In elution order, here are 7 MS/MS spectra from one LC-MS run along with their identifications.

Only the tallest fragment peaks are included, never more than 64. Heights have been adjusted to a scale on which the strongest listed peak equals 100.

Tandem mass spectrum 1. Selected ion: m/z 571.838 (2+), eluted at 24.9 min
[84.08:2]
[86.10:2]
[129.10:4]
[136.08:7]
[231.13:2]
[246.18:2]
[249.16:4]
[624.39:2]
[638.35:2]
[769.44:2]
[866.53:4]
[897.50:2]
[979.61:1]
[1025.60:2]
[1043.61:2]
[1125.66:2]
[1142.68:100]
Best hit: YLNKHIQKV
Probability: 0.99
Alternatives: none
Identified fragments: 246.18: y2, 624.39: y5, 866.53: y7, 979.61: y8, 769.44: b6, 897.50: b7, 1025.60: b8, 638.35: b5-H2O, 249.16: a2, 1142.68: p, 84.08: immonium K-NH3, 86.10: immonium L/I, 136.08: immonium Y

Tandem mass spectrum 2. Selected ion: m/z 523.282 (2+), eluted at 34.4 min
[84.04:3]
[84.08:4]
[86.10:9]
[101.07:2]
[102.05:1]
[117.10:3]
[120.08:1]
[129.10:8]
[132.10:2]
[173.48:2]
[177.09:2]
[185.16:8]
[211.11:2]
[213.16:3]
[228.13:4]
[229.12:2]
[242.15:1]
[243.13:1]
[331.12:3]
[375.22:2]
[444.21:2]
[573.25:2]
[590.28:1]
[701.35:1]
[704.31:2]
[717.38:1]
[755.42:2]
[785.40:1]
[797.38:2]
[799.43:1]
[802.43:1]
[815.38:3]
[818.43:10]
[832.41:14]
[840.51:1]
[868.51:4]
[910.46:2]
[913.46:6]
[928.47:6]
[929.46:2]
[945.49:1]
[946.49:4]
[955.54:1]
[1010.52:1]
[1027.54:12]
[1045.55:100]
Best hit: VQTNDLKEV
Probability: 0.99
Alternatives: none
Identified fragments: 375.22: y3, 717.38: y6, 818.43: y7, 946.49: y8, 228.13: b2, 799.43: b7, 928.47: b8, 229.12: y2-H2O, 929.46: y8-NH3, 211.11: b2-NH3, 910.46: b8-H2O, 1045.55: p, 84.04: immonium E-H2O, 84.08: immonium K-NH3, 86.10: immonium L/I, 101.07: immonium Q, 102.05: immonium E

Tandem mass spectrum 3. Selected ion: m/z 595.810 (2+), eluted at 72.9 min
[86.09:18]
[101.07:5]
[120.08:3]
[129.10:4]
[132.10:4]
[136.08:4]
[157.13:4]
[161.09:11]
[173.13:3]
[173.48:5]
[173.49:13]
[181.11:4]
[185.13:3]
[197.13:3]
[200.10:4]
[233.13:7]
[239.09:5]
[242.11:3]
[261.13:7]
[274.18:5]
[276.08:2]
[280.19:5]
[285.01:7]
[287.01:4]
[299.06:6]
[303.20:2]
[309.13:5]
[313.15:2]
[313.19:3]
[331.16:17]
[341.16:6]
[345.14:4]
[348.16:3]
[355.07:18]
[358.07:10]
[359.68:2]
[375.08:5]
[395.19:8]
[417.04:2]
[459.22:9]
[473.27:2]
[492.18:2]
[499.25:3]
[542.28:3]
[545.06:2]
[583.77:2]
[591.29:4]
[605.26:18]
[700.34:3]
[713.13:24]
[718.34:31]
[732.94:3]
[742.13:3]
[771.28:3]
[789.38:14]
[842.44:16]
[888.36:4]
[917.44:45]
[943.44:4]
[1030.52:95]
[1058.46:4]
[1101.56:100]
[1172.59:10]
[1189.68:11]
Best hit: M(+15.99)ISEQIAQLAA
Probability: 0.99
Alternatives: none
Identified fragments: 161.09: y2, 274.18: y3, 473.27: y5, 261.13: b2, 348.16: b3, 605.26: b5, 718.34: b6, 789.38: b7, 917.44: b8, 1030.52: b9, 1101.56: b10, 197.13: b2-CH4SO, 700.34: b6-H2O, 233.13: a2, 157.13: int(IA-CO), 185.13: int(IA), 200.10: int(AQ), 313.19: int(QIA), 345.14: int(SEQ), 86.09: immonium L/I, 101.07: immonium Q

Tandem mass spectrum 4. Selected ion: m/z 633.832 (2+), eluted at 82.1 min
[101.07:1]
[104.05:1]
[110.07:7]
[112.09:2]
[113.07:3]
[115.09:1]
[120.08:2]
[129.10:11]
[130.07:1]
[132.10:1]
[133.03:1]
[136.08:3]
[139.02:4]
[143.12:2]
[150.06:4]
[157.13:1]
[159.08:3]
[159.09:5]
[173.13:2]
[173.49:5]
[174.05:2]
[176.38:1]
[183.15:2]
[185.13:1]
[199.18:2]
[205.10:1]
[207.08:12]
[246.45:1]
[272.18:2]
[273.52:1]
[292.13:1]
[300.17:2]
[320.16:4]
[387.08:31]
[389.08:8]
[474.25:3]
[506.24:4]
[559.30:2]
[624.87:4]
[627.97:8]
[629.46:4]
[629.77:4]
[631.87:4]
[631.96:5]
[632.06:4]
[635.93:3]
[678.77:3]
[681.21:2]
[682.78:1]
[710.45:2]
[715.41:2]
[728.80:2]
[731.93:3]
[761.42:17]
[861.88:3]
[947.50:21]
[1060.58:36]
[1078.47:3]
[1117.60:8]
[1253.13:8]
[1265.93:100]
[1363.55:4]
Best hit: KVYQEIWIGM
Probability: 0.90
Alternatives: none
Identified fragments: 150.06: y1, 207.08: y2, 320.16: y3, 506.24: y4, 761.42: b6, 947.50: b7, 474.25: b7++, 1060.58: b8, 1117.60: b9, 559.30: b9++, 101.07: immonium Q, 104.05: immonium M, 136.08: immonium Y, 159.09: immonium W

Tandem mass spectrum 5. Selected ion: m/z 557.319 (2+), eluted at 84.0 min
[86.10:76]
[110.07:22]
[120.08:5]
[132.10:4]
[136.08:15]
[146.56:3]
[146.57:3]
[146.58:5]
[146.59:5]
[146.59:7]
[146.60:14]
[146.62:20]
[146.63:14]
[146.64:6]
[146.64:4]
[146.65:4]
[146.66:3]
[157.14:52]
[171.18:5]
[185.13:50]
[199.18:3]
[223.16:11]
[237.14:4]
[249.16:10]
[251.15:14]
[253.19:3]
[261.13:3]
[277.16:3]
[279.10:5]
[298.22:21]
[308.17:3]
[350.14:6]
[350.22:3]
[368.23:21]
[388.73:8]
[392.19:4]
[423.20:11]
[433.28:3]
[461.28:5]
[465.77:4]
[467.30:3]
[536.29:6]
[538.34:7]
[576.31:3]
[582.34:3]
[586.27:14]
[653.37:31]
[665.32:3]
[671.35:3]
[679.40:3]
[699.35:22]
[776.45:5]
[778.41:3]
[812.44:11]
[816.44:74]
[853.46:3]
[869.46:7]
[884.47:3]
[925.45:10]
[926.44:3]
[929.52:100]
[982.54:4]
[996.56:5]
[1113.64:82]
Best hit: ALLYDAVHIV
Probability: 0.99
Alternatives: none
Identified fragments: 368.23: y3, 467.30: y4, 538.34: y5, 653.37: y6, 816.44: y7, 929.52: y8, 185.13: b2, 298.22: b3, 461.28: b4, 576.31: b5, 996.56: b9, 350.22: y3-H2O, 157.14: a2, 433.28: a4, 1113.64: p, 223.16: int(HI-CO), 237.14: int(VH), 249.16: int(LY-CO), 251.15: int(HI), 277.16: int(LY), 279.10: int(YD), 308.17: int(AVH), 350.14: int(YDA), 392.19: int(LYD), 423.20: int(DAVH), 86.10: immonium L/I, 110.07: immonium H, 136.08: immonium Y

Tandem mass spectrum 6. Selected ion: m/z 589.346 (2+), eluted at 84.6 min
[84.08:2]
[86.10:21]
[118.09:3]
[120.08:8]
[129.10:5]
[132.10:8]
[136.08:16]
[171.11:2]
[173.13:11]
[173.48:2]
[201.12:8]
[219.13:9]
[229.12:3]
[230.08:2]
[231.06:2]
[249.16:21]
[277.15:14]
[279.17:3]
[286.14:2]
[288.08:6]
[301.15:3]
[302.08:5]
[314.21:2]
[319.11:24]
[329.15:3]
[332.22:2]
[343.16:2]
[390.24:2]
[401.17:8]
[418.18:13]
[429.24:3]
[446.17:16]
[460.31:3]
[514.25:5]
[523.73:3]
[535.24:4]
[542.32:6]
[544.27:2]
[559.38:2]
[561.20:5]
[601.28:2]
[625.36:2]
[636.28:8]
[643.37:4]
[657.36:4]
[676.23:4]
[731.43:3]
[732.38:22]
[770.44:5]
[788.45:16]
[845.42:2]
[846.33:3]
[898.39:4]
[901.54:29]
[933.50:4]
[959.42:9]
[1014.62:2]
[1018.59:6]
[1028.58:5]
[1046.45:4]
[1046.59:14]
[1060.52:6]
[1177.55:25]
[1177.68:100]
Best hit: YLIGGDVKSLL
Probability: 0.99
Alternatives: none
Identified fragments: 132.10: y1, 332.22: y3, 460.31: y4, 559.38: y5, 731.43: y7, 788.45: y8, 901.54: y9, 1014.62: y10, 277.15: b2, 390.24: b3, 933.50: b9, 1046.59: b10, 314.21: y3-H2O, 770.44: y8-H2O, 1028.58: b10-H2O, 249.16: a2, 1018.59: a10, 1177.68: p, 230.08: int(GGD), 329.15: int(GGDV), 343.16: int(IGGD), 84.08: immonium K-NH3, 86.10: immonium L/I, 136.08: immonium Y
Apparently also in the isolation window: SLIDLTSDSQV, 2+, precursor 589.30. Ions: 118.09: y1, 201.12: b2, 429.24: b4, 535.24: y5, 542.32: b5, 636.28: y6, 643.37: b6, 1060.52: b10

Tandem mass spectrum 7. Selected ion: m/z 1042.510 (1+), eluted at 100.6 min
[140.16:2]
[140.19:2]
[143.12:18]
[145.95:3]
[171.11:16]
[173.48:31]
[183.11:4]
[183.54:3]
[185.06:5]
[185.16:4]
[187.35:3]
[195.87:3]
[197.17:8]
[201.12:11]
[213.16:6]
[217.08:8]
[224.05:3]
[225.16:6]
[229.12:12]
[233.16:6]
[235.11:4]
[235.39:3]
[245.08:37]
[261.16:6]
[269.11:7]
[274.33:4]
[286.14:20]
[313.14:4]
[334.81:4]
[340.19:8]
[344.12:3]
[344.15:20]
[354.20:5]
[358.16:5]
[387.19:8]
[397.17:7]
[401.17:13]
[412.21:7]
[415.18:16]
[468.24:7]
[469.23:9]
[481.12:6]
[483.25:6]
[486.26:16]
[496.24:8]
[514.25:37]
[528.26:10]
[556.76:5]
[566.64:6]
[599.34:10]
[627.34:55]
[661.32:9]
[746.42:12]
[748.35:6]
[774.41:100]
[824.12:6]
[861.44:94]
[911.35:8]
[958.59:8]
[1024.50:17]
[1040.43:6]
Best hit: GLDEVIFSY
Probability: 0.99
Alternatives: none
Identified fragments: 269.11: y2, 171.11: b2, 286.14: b3, 415.18: b4, 514.25: b5, 627.34: b6, 774.41: b7, 861.44: b8, 397.17: b4-H2O, 496.24: b5-H2O, 143.12: a2, 387.19: a4, 486.26: a5, 599.34: a6, 746.42: a7, 1024.50: p-H2O, 185.16: int(VI-CO), 201.12: int(LD-CO), 213.16: int(VI), 217.08: int(DE-CO), 229.12: int(LD), 233.16: int(IF-CO), 235.11: int(FS), 245.08: int(DE), 261.16: int(IF), 344.15: int(DEV), 358.16: int(LDE)

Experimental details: Taxon: Homo sapiens. Recorded for this sample: run type: fraction series; strain: SK-N-MC expressing HLA-A*02:01; material: cells; health: Ewing sarcoma; treatment: untreated; extract: HLA class I peptides (bb7.2 immunoprecipitation); fraction: 2. The peptides were measured without protease digestion. Instrument of acquisition: Orbitrap Fusion.